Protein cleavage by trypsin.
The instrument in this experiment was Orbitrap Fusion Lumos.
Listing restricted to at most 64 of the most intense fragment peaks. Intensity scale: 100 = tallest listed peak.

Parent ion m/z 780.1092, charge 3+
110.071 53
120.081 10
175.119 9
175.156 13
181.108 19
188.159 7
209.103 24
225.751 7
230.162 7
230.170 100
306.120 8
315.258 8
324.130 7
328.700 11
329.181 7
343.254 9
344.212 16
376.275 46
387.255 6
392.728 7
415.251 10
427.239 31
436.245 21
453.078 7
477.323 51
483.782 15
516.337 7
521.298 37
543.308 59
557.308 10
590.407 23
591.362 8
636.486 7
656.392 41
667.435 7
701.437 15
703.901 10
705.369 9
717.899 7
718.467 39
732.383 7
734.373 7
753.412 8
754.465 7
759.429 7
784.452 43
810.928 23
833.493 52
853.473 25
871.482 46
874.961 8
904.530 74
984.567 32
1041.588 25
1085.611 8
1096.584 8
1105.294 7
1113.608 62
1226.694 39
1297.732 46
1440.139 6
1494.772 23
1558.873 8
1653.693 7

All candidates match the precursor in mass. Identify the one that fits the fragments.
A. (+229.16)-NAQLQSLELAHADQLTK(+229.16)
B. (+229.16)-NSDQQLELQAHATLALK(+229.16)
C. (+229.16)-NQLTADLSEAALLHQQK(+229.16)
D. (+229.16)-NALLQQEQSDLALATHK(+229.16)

Option A. Ion types: b and y; matched: 22 for A, 3 for B, 2 for C and 3 for D.

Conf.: 0.99
Marked peaks: 376.275 = y1, 477.323 = y2, 590.407 = y3, 718.467 = y4, 833.493 = y5, 904.530 = y6, 1041.588 = y7, 521.298 = y7^2+, 344.212 = b1, 415.251 = b2, 543.308 = b3, 656.392 = b4, 784.452 = b5, 871.482 = b6, 984.567 = b7, 1113.608 = b8, 1226.694 = b9, 1297.732 = b10, 717.899 = b11^2+, 753.412 = b12^2+, 810.928 = b13^2+, 874.961 = b14^2+, 230.162 = y2-H2O^2+, 701.437 = y4-NH3, 853.473 = b6-H2O, 1096.584 = b8-NH3, 387.255 = a2, 1085.611 = a8, 181.108 = internal AH-CO, 209.103 = internal AH, 324.130 = internal HAD, 329.181 = internal LQS, 110.071 = imm(H), 230.170 = cleaved tag